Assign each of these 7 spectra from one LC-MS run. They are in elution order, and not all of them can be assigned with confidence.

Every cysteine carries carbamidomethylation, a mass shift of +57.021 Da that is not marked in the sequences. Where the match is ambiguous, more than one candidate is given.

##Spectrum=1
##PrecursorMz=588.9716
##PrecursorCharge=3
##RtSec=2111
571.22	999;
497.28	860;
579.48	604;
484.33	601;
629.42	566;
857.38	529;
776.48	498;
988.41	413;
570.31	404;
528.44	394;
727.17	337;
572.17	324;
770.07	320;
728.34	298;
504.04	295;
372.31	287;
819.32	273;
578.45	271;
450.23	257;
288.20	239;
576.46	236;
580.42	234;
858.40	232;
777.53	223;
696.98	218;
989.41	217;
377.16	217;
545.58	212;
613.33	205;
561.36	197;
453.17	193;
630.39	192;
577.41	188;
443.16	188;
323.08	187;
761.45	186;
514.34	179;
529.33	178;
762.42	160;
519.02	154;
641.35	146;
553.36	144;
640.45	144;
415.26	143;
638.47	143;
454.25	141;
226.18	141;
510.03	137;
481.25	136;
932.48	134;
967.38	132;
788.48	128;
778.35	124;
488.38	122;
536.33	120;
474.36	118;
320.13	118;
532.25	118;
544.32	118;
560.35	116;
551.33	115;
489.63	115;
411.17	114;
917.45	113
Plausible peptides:
  REEVVDEMFTGVPKK selected as M+1 (prob. 0.99)
Marked peaks: 372.31 (y3), 528.44 (y5), 629.42 (y6), 776.48 (y7), 519.02 (y9^2+), 576.46 (y10^2+), 415.26 (b3), 514.34 (b4), 613.33 (b5), 857.38 (b7), 988.41 (b8), 696.98 (b12^2+), 497.28 (b4-NH3), 638.47 (b11-H2O^2+), 529.33 (y5 iso1), 630.39 (y6 iso1), 777.53 (y7 iso1), 858.40 (b7 iso1), 989.41 (b8 iso1)

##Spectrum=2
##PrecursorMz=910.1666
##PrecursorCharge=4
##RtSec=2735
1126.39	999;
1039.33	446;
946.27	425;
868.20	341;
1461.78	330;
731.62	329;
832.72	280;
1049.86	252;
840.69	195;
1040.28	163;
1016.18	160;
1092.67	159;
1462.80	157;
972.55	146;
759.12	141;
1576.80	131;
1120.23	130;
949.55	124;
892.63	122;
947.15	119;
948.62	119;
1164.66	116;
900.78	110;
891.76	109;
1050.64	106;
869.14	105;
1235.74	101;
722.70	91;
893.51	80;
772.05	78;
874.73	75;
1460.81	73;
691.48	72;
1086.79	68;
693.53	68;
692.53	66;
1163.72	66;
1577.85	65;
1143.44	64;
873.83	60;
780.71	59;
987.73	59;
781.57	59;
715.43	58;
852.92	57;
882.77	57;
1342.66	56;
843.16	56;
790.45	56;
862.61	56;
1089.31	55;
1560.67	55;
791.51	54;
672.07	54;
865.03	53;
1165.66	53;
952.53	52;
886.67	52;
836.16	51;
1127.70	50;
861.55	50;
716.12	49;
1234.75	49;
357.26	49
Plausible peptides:
  TCTQTMAADHTDQVWGVAFSSTGSHLASVGDDKR selected as M+1 (prob. 0.98)
Marked peaks: 1342.66 (y13), 672.07 (y13^2+), 715.43 (y14^2+), 759.12 (y15^2+), 832.72 (y16^2+), 868.20 (y17^2+), 946.27 (y19^2+), 1039.33 (y20^2+), 886.67 (y25^3+), 972.55 (y28^3+), 1016.18 (y29^3+), 1049.86 (y30^3+), 1461.78 (b13), 731.62 (b13^2+), 1560.67 (b14), 873.83 (b15^2+), 987.73 (b18^2+), 948.62 (y27^3+ or b27-H2O^3+), 1462.80 (b13 iso1)

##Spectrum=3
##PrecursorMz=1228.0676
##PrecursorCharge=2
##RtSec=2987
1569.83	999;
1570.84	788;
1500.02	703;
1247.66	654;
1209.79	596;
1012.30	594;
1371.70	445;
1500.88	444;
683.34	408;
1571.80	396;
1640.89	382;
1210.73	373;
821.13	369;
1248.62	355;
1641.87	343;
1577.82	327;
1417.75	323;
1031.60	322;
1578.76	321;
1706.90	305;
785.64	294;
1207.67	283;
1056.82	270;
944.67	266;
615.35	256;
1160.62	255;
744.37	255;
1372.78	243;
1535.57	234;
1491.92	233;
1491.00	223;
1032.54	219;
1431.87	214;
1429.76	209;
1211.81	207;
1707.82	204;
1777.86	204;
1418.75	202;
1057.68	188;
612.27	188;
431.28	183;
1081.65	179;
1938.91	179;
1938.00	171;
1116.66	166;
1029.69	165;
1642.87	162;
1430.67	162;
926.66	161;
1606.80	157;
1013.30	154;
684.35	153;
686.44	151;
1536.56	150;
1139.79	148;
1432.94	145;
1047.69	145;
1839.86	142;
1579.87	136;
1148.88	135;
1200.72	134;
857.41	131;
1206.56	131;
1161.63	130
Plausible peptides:
  SAASSLCAECGLSESSLEAIQAGR selected as M+1 (prob. 0.99)
Marked peaks: 431.28 (y4), 615.35 (y6), 744.37 (y7), 857.41 (y8), 944.67 (y9), 1031.60 (y10), 1160.62 (y11), 1247.66 (y12), 1417.75 (y14), 1577.82 (y15), 1706.90 (y16), 1777.86 (y17), 1938.00 (y18), 1148.88 (y22^2+), 1207.67 (b12), 1839.86 (b18), 1139.79 (y22-H2O^2+), 1032.54 (y10 iso1), 1161.63 (y11 iso1), 1248.62 (y12 iso1), 1418.75 (y14 iso1), 1578.76 (y15 iso1), 1707.82 (y16 iso1), 1938.91 (y18 iso1)

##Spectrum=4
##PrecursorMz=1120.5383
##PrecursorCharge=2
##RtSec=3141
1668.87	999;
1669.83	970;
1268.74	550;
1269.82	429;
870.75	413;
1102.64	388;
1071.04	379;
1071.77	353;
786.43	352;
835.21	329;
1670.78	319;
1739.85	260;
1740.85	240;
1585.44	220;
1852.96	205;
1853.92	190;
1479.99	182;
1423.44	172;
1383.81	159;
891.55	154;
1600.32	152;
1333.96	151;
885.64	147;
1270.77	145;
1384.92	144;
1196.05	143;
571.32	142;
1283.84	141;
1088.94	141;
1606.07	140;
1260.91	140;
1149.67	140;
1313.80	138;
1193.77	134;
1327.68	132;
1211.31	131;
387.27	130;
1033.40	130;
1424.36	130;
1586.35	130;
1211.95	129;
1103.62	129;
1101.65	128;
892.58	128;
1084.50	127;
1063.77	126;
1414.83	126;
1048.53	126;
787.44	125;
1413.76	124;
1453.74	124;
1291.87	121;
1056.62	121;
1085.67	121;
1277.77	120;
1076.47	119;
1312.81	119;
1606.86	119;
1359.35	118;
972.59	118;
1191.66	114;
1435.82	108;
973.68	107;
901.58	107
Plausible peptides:
  ADDVVAPGTTYTYVWNVPDR selected as M+1 (prob. 0.99)
Marked peaks: 387.27 (y3), 786.43 (y6), 885.64 (y7), 1048.53 (y8), 1149.67 (y9), 1312.81 (y10), 1413.76 (y11), 1668.87 (y14), 835.21 (y14^2+), 1739.85 (y15), 870.75 (y15^2+), 1084.50 (y19^2+), 571.32 (b6), 1191.66 (b12), 1453.74 (b14), 1852.96 (b17), 1435.82 (b14-H2O), 787.44 (y6 iso1), 1414.83 (y11 iso1), 1669.83 (y14 iso1), 1740.85 (y15 iso1), 1853.92 (b17 iso1)

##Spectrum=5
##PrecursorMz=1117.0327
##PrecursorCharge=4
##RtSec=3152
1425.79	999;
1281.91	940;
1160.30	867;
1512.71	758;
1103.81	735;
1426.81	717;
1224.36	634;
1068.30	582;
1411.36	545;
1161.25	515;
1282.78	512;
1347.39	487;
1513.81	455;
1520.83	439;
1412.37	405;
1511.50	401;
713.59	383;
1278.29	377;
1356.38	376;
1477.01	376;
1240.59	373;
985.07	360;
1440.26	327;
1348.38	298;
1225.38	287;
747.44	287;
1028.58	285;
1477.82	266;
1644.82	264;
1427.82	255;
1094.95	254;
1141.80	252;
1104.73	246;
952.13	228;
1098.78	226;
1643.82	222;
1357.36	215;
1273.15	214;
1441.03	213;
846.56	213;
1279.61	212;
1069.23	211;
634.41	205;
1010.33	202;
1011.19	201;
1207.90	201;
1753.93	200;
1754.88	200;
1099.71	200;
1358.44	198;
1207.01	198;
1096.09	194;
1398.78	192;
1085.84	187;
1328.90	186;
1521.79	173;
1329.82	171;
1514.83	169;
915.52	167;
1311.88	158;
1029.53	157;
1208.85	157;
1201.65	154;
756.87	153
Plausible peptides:
  RWDVETGALLQEQQVHEDAIQDMQMSPDETHVITASLDK selected as M+1 (prob. 0.90)
Marked peaks: 634.41 (y6), 747.44 (y7), 846.56 (y8), 1328.90 (y12), 1425.79 (y13), 713.59 (y13^2+), 1512.71 (y14), 756.87 (y14^2+), 1643.82 (y15), 952.13 (y17^2+), 1356.38 (y24^2+), 1207.90 (y32^3+), 915.52 (b8), 1028.58 (b9), 1141.80 (b10), 1398.78 (b12), 1753.93 (b15), 1068.30 (b18^2+), 1103.81 (b19^2+), 1160.30 (b20^2+), 1224.36 (b21^2+), 1281.91 (b22^2+), 1347.39 (b23^2+), 1411.36 (b24^2+), 1477.01 (b25^2+), 985.07 (b25^3+), 1207.01 (b31^3+), 1440.26 (b38^3+), 1029.53 (b9 iso1), 1329.82 (y12 iso1), 1426.81 (y13 iso1), 1513.81 (y14 iso1), 1644.82 (y15 iso1), 1754.88 (b15 iso1)

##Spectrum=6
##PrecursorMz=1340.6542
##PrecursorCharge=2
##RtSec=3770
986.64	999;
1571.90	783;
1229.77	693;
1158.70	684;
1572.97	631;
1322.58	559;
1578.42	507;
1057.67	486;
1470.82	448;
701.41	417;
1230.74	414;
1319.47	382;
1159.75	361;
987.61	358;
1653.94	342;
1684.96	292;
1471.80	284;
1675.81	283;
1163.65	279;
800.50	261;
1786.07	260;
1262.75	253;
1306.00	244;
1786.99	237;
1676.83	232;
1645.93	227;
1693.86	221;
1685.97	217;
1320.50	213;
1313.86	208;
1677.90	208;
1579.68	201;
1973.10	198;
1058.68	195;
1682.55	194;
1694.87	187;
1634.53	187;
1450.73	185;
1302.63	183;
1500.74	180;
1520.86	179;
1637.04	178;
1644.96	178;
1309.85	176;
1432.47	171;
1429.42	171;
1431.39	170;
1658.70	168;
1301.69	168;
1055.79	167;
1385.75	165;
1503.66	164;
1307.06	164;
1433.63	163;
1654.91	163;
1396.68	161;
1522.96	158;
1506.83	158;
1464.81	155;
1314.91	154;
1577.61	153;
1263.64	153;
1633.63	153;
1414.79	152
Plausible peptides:
  SMSATDDDATLTQLATAWVGQALGGAK selected as M+1 (prob. 0.90)
Marked peaks: 701.41 (y8), 800.50 (y9), 986.64 (y10), 1057.67 (y11), 1158.70 (y12), 1229.77 (y13), 1470.82 (y15), 1571.90 (y16), 1684.96 (y17), 1786.07 (y18), 1450.73 (b14), 1693.86 (b17), 1503.66 (b15-H2O), 1675.81 (b17-H2O), 987.61 (y10 iso1), 1058.68 (y11 iso1), 1159.75 (y12 iso1), 1230.74 (y13 iso1), 1471.80 (y15 iso1), 1572.97 (y16 iso1), 1685.97 (y17 iso1), 1694.87 (b17 iso1), 1786.99 (y18 iso1)

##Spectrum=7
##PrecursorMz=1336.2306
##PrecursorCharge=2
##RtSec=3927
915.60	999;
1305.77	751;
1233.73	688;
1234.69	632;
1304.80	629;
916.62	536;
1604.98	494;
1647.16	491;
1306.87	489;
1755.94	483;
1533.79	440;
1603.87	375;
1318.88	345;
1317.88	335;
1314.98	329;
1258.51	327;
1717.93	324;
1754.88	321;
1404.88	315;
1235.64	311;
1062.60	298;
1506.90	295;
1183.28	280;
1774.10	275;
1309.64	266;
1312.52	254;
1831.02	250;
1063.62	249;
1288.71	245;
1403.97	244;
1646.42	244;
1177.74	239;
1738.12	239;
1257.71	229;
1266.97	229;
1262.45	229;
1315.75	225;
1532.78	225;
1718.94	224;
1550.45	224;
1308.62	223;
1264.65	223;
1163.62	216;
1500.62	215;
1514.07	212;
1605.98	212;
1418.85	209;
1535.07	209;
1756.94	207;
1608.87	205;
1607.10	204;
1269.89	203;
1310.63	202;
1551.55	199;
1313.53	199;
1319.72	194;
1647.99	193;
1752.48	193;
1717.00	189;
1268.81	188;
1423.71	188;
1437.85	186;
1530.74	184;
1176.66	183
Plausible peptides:
  VLGSSDPLALLAEVAGN(+0.98)FPGLVSSLSR selected as M+1 (prob. 0.75)
  VLGSSDPLALLAEVAGNFPGLVSSLSR selected as M+2 (prob. 0.15)
A deamidated peptide is hard to tell from a heavier isotope of the unmodified one.
Marked peaks (top candidate): 915.60 (y9), 1062.60 (y10), 1177.74 (y11), 1234.69 (y12), 1305.77 (y13), 1404.88 (y14), 1533.79 (y15), 1604.98 (y16), 1717.93 (y17), 1831.02 (y18), 1608.87 (b17), 1755.94 (b18), 1288.71 (y13-NH3), 1418.85 (b15-H2O), 916.62 (y9 iso1), 1063.62 (y10 iso1), 1235.64 (y12 iso1), 1306.87 (y13 iso1), 1605.98 (y16 iso1), 1718.94 (y17 iso1), 1756.94 (b18 iso1)

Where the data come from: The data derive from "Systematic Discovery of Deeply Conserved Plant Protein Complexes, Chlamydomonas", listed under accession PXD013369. The sample comes from Chlamydomonas reinhardtii. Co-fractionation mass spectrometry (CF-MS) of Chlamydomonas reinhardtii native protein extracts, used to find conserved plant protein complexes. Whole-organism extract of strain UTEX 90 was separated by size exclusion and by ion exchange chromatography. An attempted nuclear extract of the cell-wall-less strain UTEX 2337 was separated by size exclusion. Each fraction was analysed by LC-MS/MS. Sample details: run type: fraction series; material: whole cells; fraction: 50. Digestion of the proteins employed trypsin. Which fragmentation method? CID. The fragment scans are low resolution (about ±0.5 m/z).